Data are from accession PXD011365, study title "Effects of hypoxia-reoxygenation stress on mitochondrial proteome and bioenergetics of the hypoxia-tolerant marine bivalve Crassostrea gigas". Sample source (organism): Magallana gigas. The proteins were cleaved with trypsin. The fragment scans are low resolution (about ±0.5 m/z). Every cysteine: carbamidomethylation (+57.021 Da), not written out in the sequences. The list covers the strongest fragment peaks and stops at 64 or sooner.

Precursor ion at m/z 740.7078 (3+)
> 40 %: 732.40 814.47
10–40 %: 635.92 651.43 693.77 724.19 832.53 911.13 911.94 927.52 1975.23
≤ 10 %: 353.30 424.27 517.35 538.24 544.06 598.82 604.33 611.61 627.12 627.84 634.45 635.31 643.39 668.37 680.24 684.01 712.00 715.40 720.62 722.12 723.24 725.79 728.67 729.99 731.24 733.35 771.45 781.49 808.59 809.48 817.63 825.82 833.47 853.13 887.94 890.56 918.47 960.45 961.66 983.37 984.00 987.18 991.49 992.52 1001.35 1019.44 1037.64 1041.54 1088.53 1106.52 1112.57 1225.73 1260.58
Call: REEEVQFTLQKVEEEGAAK
ID confidence: 99%
Mods: none; Mass error: -2.4 ppm; Intensity explained: 24%; Backbone bonds with an ion: 10 of 18; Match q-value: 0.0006; Protein: Myosin heavy chain, non-muscle (CGI_10008717, K1QXX7); Species: Magallana gigas
Peak annotations:
544.06: b4
604.33: y6
643.39: b5
715.40: y7-H2O
771.45: b6
814.47: y8-H2O
832.53: y8
833.47: y8 13C
918.47: b7
960.45: y9
991.49: a8
1019.44: b8
1037.64: b18++
1088.53: y10
1260.58: b10